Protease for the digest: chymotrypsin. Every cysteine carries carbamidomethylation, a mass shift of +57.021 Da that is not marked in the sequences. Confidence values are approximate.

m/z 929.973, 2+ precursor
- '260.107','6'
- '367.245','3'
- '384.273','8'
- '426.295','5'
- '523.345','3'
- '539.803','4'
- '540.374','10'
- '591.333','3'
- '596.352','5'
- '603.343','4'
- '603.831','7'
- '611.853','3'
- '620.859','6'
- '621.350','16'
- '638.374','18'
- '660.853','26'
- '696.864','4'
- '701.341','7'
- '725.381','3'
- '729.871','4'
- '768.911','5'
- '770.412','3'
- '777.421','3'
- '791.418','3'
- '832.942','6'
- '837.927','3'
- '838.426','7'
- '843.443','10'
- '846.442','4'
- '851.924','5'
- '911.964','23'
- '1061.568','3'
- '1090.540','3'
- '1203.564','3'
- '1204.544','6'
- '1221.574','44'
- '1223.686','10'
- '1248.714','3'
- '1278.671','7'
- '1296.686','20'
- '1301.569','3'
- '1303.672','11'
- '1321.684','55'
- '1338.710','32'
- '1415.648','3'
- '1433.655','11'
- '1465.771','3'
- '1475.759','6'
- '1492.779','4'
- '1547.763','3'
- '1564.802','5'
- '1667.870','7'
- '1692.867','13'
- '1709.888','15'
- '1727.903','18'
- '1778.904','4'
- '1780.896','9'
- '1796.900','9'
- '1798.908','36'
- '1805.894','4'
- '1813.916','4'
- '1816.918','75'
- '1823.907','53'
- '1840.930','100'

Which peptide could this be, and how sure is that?
RLRPDRVAMQDATAQM, probable, 95%

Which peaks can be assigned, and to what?
260.107	y(2)-H2O
367.245	int LRP
426.295	b(3)
523.345	b(4)
539.803	b(9)-NH3++
603.343	b(10)-H2O++
603.831	b(10)-NH3++
621.350	b(5)-NH3
638.374	b(5)
660.853	b(11)-H2O++
696.864	b(12)-NH3++
791.418	b(14)++
846.442	b(15)-H2O++
851.924	y(15)++
1203.564	y(11)-H2O
1204.544	y(11)-NH3
1221.574	y(11)
1223.686	b(10)
1321.684	b(11)-NH3
1338.710	b(11)
1415.648	y(13)-H2O
1433.655	y(13)
1492.779	b(13)-H2O
1564.802	b(14)-NH3
1692.867	b(15)-NH3
1709.888	b(15)

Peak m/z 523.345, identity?
At m/z 523.345: b(4), corresponding to the first 4 residues (RLRP), charge 1+.

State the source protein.
Probable aconitate hydratase, mitochondrial (aco-2, P34455), residues 87 to 102.